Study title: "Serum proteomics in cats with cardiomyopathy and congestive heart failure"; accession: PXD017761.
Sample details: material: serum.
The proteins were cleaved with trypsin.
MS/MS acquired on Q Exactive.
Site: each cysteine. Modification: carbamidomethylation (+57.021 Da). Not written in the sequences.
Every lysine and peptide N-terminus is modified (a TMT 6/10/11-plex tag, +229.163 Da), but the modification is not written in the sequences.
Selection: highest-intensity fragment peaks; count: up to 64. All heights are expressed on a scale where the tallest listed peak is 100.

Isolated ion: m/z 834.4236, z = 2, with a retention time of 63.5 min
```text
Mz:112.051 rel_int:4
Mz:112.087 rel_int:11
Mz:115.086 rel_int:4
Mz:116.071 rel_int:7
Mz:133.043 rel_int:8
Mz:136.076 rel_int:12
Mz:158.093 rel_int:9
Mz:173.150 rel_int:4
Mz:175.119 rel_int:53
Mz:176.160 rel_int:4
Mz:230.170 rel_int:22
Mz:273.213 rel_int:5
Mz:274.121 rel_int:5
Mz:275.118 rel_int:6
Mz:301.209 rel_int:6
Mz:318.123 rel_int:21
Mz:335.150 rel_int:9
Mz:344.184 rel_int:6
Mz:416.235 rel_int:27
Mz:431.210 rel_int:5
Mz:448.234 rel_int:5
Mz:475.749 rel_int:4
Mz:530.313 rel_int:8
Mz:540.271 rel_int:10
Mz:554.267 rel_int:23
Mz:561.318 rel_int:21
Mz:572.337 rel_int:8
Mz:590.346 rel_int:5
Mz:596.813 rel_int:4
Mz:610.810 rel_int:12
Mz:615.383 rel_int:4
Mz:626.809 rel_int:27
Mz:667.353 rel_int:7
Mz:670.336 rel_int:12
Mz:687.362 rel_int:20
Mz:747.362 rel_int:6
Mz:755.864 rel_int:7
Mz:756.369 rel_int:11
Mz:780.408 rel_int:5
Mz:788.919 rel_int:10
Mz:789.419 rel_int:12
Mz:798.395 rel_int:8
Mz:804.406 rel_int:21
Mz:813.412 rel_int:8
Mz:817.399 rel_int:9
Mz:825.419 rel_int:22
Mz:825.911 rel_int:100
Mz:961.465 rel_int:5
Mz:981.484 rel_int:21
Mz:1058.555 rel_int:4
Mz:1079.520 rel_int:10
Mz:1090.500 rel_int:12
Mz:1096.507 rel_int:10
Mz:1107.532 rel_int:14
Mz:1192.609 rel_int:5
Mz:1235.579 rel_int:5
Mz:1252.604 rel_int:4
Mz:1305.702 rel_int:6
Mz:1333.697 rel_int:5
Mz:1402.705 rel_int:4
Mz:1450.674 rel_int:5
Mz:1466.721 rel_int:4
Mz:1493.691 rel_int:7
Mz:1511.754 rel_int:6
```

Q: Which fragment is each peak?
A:
- 175.119: y1
- 335.150: y2
- 448.234: y3
- 561.318: y4
- 981.484: y7
- 1096.507: y8
- 1252.604: y9
- 626.809: y9 2+
- 301.209: b1
- 416.235: b2
- 572.337: b3
- 687.362: b4
- 1107.532: b7
- 554.267: b7 2+
- 610.810: b8 2+
- 1333.697: b9
- 667.353: b9 2+
- 747.362: b10 2+
- 158.093: y1-NH3
- 318.123: y2-NH3
- 431.210: y3-NH3
- 1235.579: y9-NH3
- 670.336: b4-NH3
- 798.395: b5-NH3
- 961.465: b6-NH3
- 1090.500: b7-NH3
- 273.213: a1
- 1305.702: a9
- 825.419: precursor-H2O 2+
- 825.911: precursor-NH3 2+
- 274.121: internal LC
- 112.087: immonium R-NH3
- 133.043: immonium C(cam)
- 136.076: immonium Y
- 230.170: cleaved tag

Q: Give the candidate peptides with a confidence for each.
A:
* ADRDQYELLCR - 0.99